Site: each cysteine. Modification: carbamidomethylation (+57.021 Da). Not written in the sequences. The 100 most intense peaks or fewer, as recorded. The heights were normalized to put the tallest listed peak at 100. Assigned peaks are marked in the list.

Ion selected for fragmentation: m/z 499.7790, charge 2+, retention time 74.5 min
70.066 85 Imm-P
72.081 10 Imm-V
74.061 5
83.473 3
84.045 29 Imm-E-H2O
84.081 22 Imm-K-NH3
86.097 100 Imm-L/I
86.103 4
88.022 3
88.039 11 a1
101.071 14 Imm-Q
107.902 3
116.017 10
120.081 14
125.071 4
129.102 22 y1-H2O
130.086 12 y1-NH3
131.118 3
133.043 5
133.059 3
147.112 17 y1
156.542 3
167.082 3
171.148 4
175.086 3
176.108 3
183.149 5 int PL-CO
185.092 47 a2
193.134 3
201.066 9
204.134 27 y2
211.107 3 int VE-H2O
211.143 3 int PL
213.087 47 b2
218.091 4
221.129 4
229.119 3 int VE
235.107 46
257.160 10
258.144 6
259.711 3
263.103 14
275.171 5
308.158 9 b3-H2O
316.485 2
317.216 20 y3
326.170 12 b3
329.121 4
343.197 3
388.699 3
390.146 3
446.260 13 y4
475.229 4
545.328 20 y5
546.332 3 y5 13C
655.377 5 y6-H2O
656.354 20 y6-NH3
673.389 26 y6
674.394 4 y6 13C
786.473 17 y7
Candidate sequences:
1. DPLQVELGK (99%)
Modified residues: none; Molecular formula: C44H75N11O15; Precursor error: -1.0 ppm; Share of listed intensity explained: 76%; Bonds covered: 7 of 8; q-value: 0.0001; Source protein: peptidylprolyl isomerase (FKBP11, A0A674GQD8); Organism: Taeniopygia guttata; Stretches of unproven order: D1-P2

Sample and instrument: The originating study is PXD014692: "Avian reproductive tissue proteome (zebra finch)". The sample derives from Taeniopygia guttata. Sample details: run type: fraction series; extract: RIPA buffer protein extract, SDS-PAGE in-gel tryptic digest. Proteins were digested with trypsin. Spectra were recorded on Q Exactive using HCD fragmentation.